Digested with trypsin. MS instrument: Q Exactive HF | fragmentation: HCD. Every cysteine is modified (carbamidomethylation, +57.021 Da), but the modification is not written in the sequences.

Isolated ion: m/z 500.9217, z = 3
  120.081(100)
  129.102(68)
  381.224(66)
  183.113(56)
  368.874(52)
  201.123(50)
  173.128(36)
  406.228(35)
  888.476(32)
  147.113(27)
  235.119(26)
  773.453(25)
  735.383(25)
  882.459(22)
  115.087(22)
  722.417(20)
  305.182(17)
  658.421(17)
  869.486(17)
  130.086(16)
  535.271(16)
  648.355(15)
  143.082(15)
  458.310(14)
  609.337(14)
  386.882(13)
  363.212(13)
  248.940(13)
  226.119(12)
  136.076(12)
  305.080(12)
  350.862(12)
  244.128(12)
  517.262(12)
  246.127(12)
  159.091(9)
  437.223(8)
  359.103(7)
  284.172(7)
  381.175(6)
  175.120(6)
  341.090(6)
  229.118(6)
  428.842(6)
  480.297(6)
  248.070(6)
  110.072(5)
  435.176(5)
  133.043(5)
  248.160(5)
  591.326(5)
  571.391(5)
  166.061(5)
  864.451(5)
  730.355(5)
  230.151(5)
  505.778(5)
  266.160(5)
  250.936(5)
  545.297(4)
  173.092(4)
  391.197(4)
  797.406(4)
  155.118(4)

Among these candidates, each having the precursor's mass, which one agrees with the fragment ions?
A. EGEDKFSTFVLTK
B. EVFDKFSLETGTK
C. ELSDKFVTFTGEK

Answer: B
The counts of b and y ions that match are 2 for A, 10 for B and 1 for C.

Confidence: near certain, 99%
Fragment assignments:
120.081 imm F
129.102 y1-H2O
201.123 a2
406.228 y4
147.113 y1
735.383 y7
882.459 y8
305.182 y3
130.086 y1-NH3
535.271 y5
648.355 y6
517.262 y5-H2O
229.118 b2
248.160 y2
864.451 y8-H2O
230.151 y2-H2O
505.778 y9 2+
391.197 FDK internal